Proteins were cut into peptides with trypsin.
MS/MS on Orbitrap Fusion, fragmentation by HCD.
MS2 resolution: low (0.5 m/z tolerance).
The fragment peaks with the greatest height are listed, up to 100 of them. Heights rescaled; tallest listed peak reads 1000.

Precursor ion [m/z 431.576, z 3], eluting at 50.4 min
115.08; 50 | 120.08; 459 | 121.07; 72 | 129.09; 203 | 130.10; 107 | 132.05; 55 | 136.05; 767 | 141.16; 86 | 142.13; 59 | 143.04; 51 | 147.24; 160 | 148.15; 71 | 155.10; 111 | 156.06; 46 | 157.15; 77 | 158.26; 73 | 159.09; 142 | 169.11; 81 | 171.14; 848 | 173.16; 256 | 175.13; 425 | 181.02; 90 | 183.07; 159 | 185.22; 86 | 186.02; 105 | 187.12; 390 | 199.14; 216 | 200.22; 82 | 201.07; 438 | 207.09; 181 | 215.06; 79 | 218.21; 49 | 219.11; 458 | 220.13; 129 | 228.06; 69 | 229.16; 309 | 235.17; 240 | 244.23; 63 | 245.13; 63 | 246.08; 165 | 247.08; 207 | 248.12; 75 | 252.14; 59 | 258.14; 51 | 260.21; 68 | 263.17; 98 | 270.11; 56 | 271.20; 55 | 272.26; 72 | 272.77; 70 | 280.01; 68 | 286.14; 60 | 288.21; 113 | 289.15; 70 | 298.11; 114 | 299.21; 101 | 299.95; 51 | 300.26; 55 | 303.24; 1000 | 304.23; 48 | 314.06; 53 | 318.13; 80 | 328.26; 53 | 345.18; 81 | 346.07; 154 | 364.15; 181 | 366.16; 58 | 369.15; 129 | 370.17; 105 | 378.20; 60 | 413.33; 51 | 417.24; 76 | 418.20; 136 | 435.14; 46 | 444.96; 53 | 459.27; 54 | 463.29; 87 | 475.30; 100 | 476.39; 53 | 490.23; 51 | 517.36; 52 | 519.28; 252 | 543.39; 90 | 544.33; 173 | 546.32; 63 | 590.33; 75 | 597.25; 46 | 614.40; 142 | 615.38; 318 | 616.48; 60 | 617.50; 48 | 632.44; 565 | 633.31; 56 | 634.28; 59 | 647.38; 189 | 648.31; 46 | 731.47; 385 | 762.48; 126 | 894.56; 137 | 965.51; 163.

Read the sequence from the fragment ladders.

The precursor appears at m/z 431.576 with charge 3+; its neutral mass is 1291.706 Da.

y ions read from the C-terminal end; the starting point is water plus a proton (19.018):
y1 175.13: +156.11 = R
y2 303.24: +128.11 = K/Q
y3 418.20: +114.96 = D
y4 519.28: +101.08 = T
y5 632.44: +113.16 = L/I
y6 731.47: +99.03 = V
y7 894.56: +163.09 = Y
y8 965.51: +70.95 = A
Last y ion to whole peptide (MH+): 327.20 = a gap, not read here

From the N-terminus, the b series, with one proton (1.007) as its origin:
b2 199.14: +198.13 = a gap (could be P + T, or V + V, in either order)
b3 328.26: +129.12 = E

Result: (198.13 Da)EAYVLTD(K/Q)R, incomplete where a mass is shown. Read L as L or I.

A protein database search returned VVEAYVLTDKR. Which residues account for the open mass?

198.13 = VV (calculated 198.137)
The peptide's calculated mass is 1291.714 Da.

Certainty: 0.99
Labelled peaks: 303.24 -> y2, 171.14 -> a2, 136.05 -> immonium Y, 632.44 -> y5, 175.13 -> y1, 731.47 -> y6, 519.28 -> y4, 199.14 -> b2, 965.51 -> y8, 614.40 -> y5-H2O, 894.56 -> y7, 418.20 -> y3, 157.15 -> y1-H2O, 633.31 -> y5 iso1, 328.26 -> b3